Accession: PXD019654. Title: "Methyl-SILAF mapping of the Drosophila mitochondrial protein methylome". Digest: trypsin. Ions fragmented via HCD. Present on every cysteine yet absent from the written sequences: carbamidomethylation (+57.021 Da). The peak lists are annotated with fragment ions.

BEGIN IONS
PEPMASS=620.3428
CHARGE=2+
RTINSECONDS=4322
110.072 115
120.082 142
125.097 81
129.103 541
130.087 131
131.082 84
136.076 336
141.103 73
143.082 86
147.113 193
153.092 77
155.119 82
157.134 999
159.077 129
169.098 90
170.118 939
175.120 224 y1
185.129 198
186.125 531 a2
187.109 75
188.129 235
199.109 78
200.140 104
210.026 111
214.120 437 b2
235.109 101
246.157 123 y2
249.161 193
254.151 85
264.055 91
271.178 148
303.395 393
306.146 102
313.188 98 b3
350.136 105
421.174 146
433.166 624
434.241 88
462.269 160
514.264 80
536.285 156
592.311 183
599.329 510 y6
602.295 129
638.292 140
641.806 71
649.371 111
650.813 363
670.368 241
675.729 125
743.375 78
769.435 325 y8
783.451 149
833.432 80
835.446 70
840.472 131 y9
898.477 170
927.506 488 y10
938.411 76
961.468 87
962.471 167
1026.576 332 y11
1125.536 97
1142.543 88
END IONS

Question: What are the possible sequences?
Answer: NVVSAGLGQAPAR [90%]

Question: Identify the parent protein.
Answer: Acetyl-CoA acetyltransferase 1, isoform A (Acat1, Q9W3N9), residues 76 to 88.